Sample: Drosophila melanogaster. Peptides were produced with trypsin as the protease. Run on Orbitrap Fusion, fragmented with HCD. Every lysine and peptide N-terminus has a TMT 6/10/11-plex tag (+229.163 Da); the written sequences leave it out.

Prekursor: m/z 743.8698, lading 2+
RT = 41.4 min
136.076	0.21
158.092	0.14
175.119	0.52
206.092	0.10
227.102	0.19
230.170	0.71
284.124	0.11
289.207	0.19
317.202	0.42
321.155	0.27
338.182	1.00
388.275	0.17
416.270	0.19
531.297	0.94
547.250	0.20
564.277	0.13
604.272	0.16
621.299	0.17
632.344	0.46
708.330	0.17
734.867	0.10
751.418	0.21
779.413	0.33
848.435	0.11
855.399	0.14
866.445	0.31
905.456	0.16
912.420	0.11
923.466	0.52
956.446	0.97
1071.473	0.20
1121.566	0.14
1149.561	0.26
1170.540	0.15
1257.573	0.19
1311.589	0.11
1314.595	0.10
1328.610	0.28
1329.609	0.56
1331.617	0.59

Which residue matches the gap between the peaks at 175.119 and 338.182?
The gap equals 163.063 and corresponds to tyrosine (Y), which has a residue mass of 163.063.

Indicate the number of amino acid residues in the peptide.
It contains 11 residues.

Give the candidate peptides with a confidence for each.
SVDTFSGPEYR
Conf.: almost certain

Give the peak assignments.
175.119 = y1 | 338.182 = y2 | 564.277 = y4 | 621.299 = y5 | 708.330 = y6 | 855.399 = y7 | 956.446 = y8 | 1071.473 = y9 | 1170.540 = y10 | 317.202 = b1 | 416.270 = b2 | 531.297 = b3 | 632.344 = b4 | 779.413 = b5 | 866.445 = b6 | 923.466 = b7 | 1149.561 = b9 | 158.092 = y1-17 | 321.155 = y2-17 | 547.250 = y4-17 | 604.272 = y5-17 | 848.435 = b6-18 | 905.456 = b7-18 | 289.207 = a1 | 388.275 = a2 | 751.418 = a5 | 1121.566 = a9 | 734.867 = p-18^2 | 227.102 = PE internal | 284.124 = GPE internal | 136.076 = imm. Y | 230.170 = cleaved tag

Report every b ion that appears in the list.
b1, b2, b3, b4, b5, b6, b7 and b9.

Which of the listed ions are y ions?
y1, y2, y4, y5, y6, y7, y8, y9 and y10.

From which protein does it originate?
Nuclear pore membrane glycoprotein 210 (Gp210, A1Z6H7), residues 1540 to 1550.